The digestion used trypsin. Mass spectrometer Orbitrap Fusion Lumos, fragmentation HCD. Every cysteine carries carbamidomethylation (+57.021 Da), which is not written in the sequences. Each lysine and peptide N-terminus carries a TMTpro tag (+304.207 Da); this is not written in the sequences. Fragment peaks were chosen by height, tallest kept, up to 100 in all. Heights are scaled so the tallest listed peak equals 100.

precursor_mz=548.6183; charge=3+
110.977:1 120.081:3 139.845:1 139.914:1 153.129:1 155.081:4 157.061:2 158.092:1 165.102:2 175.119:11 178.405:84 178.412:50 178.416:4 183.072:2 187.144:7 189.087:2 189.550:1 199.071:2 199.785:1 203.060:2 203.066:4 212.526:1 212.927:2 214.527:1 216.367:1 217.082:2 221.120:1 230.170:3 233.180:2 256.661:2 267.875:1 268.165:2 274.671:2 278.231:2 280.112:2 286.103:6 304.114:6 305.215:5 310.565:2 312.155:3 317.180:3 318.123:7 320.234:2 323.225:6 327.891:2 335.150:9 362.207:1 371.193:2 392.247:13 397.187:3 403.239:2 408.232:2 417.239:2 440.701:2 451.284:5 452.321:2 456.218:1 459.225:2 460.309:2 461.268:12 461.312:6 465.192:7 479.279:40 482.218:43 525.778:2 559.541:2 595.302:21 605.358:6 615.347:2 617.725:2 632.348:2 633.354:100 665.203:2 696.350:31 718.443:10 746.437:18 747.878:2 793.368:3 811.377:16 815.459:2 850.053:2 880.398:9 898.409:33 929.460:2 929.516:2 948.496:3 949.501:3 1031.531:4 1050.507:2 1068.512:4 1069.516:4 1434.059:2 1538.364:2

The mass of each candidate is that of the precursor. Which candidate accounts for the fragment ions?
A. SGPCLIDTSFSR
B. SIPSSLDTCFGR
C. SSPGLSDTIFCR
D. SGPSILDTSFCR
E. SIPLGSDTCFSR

C; SSPGLSDTIFCR. The matched b and y ions number 2 for A, 2 for B, 13 for C, 7 for D and 3 for E.

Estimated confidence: 99%
Assignments:
- 120.081: imm. F
- 155.081: PG internal
- 158.092: y1-NH3
- 175.119: y1
- 189.087: DT-CO internal
- 199.071: DT-H2O internal
- 203.066: SD internal
- 217.082: DT internal
- 268.165: PGL internal
- 286.103: SDT-H2O internal
- 304.114: SDT internal
- 305.215: tag ion
- 318.123: y2-NH3
- 335.150: y2
- 362.207: TIF internal
- 392.247: b1
- 397.187: y6-H2O++
- 440.701: y7-H2O++
- 451.284: a2
- 461.268: b2-H2O
- 465.192: y3-NH3
- 479.279: b2
- 482.218: y3
- 595.302: y4
- 605.358: a4
- 615.347: b4-H2O
- 633.354: b4
- 696.350: y5
- 718.443: a5
- 746.437: b5
- 793.368: y6-H2O
- 811.377: y6
- 815.459: b6-H2O
- 880.398: y7-H2O
- 898.409: y7
- 948.496: b7
- 949.501: b7 M+1
- 1031.531: b8-H2O
- 1050.507: y9-H2O
- 1068.512: y9
- 1069.516: y9 M+1